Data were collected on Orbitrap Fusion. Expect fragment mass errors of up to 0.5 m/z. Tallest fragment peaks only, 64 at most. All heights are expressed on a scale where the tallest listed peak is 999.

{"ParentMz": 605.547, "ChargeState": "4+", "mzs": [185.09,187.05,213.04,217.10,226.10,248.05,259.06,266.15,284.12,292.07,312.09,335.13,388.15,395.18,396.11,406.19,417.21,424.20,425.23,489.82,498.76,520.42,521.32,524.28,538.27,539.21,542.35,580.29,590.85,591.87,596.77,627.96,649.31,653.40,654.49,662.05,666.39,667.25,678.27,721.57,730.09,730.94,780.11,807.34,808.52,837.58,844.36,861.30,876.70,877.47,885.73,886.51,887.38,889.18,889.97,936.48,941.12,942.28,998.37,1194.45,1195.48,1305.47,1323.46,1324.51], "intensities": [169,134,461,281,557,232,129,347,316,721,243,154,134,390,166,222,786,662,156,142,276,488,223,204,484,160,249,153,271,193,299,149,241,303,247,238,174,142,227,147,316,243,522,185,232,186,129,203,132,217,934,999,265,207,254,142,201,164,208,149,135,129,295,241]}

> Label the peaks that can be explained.
284.12 = y2 +EK(+8), 542.35 = y4 +EE, 678.27 = y5 +K(+8), 807.34 = y6 +E, 936.48 = y7 +E, 1194.45 = y9 +EE, 1323.46 = y10 +E, 730.09 = y11(2+) +K(+8), 780.11 = y12(2+) +V, 520.42 = y12(3+), 837.58 = y13(2+) +D, 885.73 = y14(2+) +P, 998.37 = y16(2+) +PQ, 424.20 = b4, 213.04 = b4(2+), 649.31 = b6 +PQ, 861.30 = b8 +PD, 538.27 = b14(3+), 335.13 = b3-H2O, 406.19 = b4-H2O, 844.36 = b8-NH3, 425.23 = b4 iso1, 1195.48 = y9 iso1, 1324.51 = y10 iso1

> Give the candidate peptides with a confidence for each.
K(+8)TDAPQPDVK(+8)EEEEEK(+8)EEEK(+8)
Confidence: near certain, 99%

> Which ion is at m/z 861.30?
The ion b8 accounts for m/z 861.30: the first 8 residues (KTDAPQPD), charge 1+.